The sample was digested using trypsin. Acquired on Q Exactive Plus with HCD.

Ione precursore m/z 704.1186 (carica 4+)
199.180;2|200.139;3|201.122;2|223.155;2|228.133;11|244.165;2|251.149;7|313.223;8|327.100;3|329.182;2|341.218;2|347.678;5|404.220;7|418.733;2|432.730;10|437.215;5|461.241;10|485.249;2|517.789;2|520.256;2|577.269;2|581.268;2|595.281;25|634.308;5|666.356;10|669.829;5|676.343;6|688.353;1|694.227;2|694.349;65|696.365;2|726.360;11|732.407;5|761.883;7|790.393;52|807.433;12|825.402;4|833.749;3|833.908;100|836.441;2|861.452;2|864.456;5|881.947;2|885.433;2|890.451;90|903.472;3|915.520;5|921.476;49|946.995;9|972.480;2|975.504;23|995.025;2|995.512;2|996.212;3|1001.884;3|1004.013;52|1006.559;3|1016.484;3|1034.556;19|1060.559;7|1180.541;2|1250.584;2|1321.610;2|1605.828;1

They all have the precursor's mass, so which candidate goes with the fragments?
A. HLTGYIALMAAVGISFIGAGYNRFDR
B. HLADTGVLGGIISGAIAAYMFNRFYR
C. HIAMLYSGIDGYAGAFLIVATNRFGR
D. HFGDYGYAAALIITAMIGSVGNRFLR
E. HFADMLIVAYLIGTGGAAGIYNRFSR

Answer: B
Series b and y, matched ions: 3 for A, 25 for B, 4 for C, 0 for D and 0 for E.

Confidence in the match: confident
Fragment annotation: 485.249 is y3, 634.308 is y9^2+, 669.829 is y10^2+, 726.360 is y11^2+, 761.883 is y12^2+, 790.393 is y13^2+, 833.908 is y14^2+, 890.451 is y15^2+, 946.995 is y16^2+, 975.504 is y17^2+, 1004.013 is y18^2+, 1060.559 is y19^2+, 251.149 is b2, 437.215 is b4, 595.281 is b6, 694.349 is b7, 347.678 is b7^2+, 807.433 is b8, 404.220 is b8^2+, 864.456 is b9, 432.730 is b9^2+, 921.476 is b10, 461.241 is b10^2+, 1034.556 is b11, 517.789 is b11^2+, 885.433 is y6-17, 1016.484 is y7-17, 1250.584 is y9-17, 1321.610 is y10-17, 825.402 is y14-17^2+, 577.269 is b6-18, 676.343 is b7-18, 903.472 is b10-18, 223.155 is a2, 666.356 is a7, 1006.559 is a11, 201.122 is IS internal, 228.133 is LGG internal, 329.182 is ISGA internal, 341.218 is LGGI internal